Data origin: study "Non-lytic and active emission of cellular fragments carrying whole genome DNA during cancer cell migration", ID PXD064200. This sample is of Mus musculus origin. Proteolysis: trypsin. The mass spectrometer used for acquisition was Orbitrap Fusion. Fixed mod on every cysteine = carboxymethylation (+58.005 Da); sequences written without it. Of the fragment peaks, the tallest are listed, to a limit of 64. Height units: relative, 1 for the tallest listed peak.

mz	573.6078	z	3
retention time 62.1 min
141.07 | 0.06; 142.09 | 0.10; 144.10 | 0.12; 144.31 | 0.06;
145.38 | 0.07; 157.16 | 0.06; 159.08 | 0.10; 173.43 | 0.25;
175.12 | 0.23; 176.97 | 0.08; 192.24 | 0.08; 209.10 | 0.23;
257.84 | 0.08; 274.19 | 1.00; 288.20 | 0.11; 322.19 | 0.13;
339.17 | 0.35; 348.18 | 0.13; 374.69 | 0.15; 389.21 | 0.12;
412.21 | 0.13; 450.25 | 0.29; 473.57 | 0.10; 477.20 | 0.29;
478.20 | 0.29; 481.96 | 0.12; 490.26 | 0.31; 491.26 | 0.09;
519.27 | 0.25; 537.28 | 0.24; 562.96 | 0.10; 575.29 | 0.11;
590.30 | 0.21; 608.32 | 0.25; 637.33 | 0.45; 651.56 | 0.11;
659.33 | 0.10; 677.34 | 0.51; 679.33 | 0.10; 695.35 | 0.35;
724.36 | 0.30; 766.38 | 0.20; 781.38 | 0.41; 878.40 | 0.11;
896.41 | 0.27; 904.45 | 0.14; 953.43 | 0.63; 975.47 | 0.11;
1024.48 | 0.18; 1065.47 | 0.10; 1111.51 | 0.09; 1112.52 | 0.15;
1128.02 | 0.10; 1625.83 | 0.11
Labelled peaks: 175.12 = y1 +R, 274.19 = y2 +V, 389.21 = y3 +D, 490.26 = y4 +T, 637.33 = y5 +F, 724.36 = y6 +S, 781.38 = y7 +G, 896.41 = y8 +S[Formyl], 953.43 = y9 +G, 1024.48 = y10 +A, 1111.51 = y11 +S, 209.10 = b2 +HA, 322.19 = b3 +L, 450.25 = b4 +Q, 537.28 = b5 +S, 608.32 = b6 +A, 695.35 = b7 +S, 348.18 = b7++, 766.38 = b8 +A, 412.21 = b9++ +G, 878.40 = y8-H2O, 519.27 = b5-H2O, 590.30 = b6-H2O, 677.34 = b7-H2O, 339.17 = b7-H2O++, 374.69 = b8-H2O++, 141.07 = int. SA-H2O, 159.08 = int. SA
Likeliest peptide: HALQSASAGS[Formyl]GSFTDVR
Match probability: 90%
Other candidates: -
Modifications: formylation on S10
Formula: C71H111N23O27
Mass error: -0.2 ppm
Bonds covered: 15 of 16
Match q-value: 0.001
From protein: Fibronectin (Fn1, P11276)
Protein's organism: Mus musculus
Observed mass: 1717.802 Da